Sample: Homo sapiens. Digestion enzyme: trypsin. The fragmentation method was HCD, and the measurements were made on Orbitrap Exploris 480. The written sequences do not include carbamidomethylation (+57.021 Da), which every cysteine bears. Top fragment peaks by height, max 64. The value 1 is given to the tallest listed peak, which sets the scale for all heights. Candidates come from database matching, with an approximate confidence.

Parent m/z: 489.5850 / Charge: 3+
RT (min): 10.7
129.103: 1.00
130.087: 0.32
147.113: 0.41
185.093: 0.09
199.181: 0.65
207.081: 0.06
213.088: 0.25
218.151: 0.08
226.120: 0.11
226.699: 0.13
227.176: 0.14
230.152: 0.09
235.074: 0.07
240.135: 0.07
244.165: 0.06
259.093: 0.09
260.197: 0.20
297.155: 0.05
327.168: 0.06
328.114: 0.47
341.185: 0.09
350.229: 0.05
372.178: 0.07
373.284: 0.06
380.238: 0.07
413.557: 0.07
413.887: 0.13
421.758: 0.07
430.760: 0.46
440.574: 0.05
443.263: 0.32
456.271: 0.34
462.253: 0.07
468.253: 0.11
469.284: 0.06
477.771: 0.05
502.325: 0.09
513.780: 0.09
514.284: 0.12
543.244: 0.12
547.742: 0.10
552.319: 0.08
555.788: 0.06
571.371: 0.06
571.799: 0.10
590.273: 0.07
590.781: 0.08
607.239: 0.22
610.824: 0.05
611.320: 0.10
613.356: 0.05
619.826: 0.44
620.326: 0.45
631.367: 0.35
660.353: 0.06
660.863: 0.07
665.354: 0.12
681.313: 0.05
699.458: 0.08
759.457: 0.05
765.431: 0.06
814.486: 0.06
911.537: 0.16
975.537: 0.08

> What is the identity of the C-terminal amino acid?
Lysine [K].

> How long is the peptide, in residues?
12 residues in total.

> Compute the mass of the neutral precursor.
1465.733 Da, the result of (m/z minus 1.00728) times 3.

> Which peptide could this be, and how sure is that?
M(ox)SEKDTKEEILK
Confidence: very high, 99%
Also possible: none

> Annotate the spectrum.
{"y1 +K": 147.113, "y2 +L": 260.197, "y3 +I": 373.284, "y4 +E": 502.325, "y5 +E": 631.367, "y6 +K": 759.457, "y6++": 380.238, "y7++ +T": 430.760, "y8 +D": 975.537, "y9++ +K": 552.319, "y11++ +SE": 660.353, "y11+++": 440.574, "b2 +M(ox)S": 235.074, "b5 +EKD": 607.239, "b9++": 547.742, "y1-H2O": 129.103, "y1-NH3": 130.087, "y5-H2O": 613.356, "y7-H2O++": 421.758, "b5-CH4SO": 543.244, "a2": 207.081, "p-CH4SO+++": 468.253, "int. EEI": 372.178}